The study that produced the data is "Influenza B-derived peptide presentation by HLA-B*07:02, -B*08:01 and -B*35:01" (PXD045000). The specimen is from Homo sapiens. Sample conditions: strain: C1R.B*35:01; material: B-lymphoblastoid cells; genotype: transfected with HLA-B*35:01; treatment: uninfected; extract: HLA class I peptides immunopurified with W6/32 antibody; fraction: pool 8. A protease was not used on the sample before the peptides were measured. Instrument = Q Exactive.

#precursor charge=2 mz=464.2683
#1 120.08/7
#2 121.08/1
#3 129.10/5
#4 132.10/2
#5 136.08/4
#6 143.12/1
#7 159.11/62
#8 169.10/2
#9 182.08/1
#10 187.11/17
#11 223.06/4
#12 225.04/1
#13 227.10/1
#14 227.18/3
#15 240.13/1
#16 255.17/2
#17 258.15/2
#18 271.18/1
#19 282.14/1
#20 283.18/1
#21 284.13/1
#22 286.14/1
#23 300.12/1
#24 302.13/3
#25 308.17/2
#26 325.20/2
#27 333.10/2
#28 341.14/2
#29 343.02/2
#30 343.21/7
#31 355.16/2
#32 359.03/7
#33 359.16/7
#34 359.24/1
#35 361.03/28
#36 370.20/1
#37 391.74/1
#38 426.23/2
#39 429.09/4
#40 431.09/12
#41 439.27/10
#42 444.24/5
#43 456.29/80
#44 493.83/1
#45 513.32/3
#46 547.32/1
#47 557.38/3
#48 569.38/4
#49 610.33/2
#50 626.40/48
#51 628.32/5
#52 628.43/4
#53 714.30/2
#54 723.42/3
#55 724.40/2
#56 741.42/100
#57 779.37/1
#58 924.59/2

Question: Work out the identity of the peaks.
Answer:
mz,ion
132.10,y1 +L
359.24,y3 +AR
456.29,y4 +P
569.38,y5 +I
626.40,y6 +G
741.42,y7 +D
187.11,b2 +SV
302.13,b3 +D
359.16,b4 +G
271.18,y2-NH3
439.27,y4-NH3
723.42,y7-H2O
724.40,y7-NH3
169.10,b2-H2O
284.13,b3-H2O
341.14,b4-H2O
159.11,a2
286.14,internal DGI
325.20,internal PAR

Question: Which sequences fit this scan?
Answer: SVDGIPARL
Probability: 0.99

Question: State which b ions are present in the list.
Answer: b2, b3 and b4.

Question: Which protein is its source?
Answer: Ras-related protein R-Ras (RRAS, P10301), residues 71 to 79.

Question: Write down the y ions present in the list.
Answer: y1, y3, y4, y5, y6 and y7.

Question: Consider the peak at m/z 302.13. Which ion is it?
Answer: The peak at m/z 302.13 is the ion b3, which here means the first 3 residues (SVD), charge 1+.